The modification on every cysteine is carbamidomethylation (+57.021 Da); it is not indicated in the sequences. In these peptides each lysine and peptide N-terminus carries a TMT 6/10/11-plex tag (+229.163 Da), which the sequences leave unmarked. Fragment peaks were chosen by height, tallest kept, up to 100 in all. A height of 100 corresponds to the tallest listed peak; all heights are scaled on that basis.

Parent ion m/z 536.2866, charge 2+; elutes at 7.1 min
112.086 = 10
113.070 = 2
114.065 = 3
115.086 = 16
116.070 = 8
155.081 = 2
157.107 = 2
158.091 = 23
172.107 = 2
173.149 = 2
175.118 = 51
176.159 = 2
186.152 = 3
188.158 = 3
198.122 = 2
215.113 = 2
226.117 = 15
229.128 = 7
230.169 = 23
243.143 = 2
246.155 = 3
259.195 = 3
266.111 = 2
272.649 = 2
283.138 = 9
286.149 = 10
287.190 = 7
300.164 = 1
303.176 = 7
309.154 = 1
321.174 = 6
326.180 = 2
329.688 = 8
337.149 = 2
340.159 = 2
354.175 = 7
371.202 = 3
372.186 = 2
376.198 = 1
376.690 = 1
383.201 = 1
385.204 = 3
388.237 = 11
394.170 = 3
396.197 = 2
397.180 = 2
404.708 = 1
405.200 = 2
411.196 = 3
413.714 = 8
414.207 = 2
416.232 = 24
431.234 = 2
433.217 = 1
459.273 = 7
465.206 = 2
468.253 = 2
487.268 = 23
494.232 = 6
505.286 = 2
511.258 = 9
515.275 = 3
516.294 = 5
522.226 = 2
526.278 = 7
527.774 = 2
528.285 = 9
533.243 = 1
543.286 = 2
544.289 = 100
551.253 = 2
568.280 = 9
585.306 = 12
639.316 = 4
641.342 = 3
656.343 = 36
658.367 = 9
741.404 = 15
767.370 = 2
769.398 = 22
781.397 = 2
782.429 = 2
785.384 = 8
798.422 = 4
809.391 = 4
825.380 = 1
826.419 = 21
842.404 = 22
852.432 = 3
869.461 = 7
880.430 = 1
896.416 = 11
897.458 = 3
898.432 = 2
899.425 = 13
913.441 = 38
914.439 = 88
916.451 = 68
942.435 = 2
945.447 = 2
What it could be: {"GEAGPQGAR": "secure"}
PTMs: only the fixed ones | Theoretical neutral mass: 1070.5672 Da | Precursor error: -7.9 ppm | Share of listed intensity explained: 58% | Bonds covered: 8 of 8
Marked peaks: y1 = 175.118 | y2 = 246.155 | y3 = 303.176 | y4 = 431.234 | y5 = 528.285 | y6 = 585.306 | y7 = 656.343 | y8 = 785.384 | b1 = 287.190 | b2 = 416.232 | b3 = 487.268 | b4 = 544.289 | b5 = 641.342 | b6 = 769.398 | b7 = 826.419 | b8 = 897.458 | y1-H2O = 157.107 | y1-NH3 = 158.091 | y2-NH3 = 229.128 | y3-NH3 = 286.149 | y4-NH3 = 414.207 | y5-NH3 = 511.258 | y6-NH3 = 568.280 | y7-NH3 = 639.316 | y8-H2O = 767.370 | b4-H2O = 526.278 | b7-NH3 = 809.391 | b8-NH3 = 880.430 | a1 = 259.195 | a2 = 388.237 | a3 = 459.273 | a4 = 516.294 | a6 = 741.404 | a7 = 798.422 | a8 = 869.461 | precursor-NH3++ = 527.774 | int GP = 155.081 | int PQ-CO = 198.122 | int PQ = 226.117 | int GPQ = 283.138 | int GPQG = 340.159 | int AGPQ = 354.175 | imm. R-NH3 = 112.086 | intact tag = 230.169

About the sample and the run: Proteolytic enzyme: trypsin. Acquired with HCD fragmentation.